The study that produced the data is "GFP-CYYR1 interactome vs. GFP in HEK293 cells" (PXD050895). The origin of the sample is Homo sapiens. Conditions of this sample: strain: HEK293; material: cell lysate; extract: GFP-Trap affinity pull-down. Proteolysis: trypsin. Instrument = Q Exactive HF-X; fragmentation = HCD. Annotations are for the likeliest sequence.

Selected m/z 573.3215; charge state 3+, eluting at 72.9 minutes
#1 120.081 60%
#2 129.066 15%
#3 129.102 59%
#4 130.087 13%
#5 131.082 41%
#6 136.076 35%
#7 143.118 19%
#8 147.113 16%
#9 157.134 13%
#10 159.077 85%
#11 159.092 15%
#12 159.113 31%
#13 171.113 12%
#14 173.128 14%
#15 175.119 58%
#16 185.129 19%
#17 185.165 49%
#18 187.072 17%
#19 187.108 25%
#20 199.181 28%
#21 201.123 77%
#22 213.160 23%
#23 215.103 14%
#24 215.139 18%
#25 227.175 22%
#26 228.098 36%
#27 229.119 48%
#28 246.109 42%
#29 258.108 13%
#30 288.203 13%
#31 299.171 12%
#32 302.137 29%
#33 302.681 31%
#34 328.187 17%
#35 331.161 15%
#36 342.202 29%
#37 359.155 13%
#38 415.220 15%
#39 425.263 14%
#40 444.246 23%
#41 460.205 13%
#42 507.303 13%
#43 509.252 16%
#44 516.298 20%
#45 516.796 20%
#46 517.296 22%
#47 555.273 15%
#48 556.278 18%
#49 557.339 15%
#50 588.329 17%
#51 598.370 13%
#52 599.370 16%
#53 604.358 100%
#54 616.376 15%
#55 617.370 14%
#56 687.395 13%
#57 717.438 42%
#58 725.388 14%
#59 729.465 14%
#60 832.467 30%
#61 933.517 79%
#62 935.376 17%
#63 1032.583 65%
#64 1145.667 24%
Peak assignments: 175.12 y1, 507.30 y4, 604.36 y5, 302.68 y5^2, 717.44 y6, 832.47 y7, 933.52 y8, 1032.58 y9, 516.80 y9^2, 1145.67 y10, 687.40 y12^2, 159.08 b2, 246.11 b3, 460.21 b5, 228.10 b3-H2O, 555.27 b6-H2O, 131.08 a2, 159.11 internal SV-CO, 173.13 internal VT-CO, 185.17 internal IV-CO, 187.11 internal SV, 199.18 internal II-CO, 201.12 internal VT, 213.16 internal IV, 215.10 internal VD, 227.18 internal II, 229.12 internal DI, 302.14 internal SVD, 328.19 internal VDI, 342.20 internal DII, 359.16 internal GSVD, 415.22 internal SVDI, 120.08 imm. F, 517.30 y9^2 iso1
Match: TGSVDIIVTDLPFGKR [0.99]
Precursor mass error: +1.0 ppm
Explained intensity: 70%
Bonds covered: 12 of 15
From protein: tRNA (guanine(6)-N(2))-methyltransferase THUMP3 (THUMPD3, Q9BV44)
Protein's organism: Homo sapiens
Precursor neutral mass: 1716.943 Da
Stretches of unproven order: T1-G2, F13-K15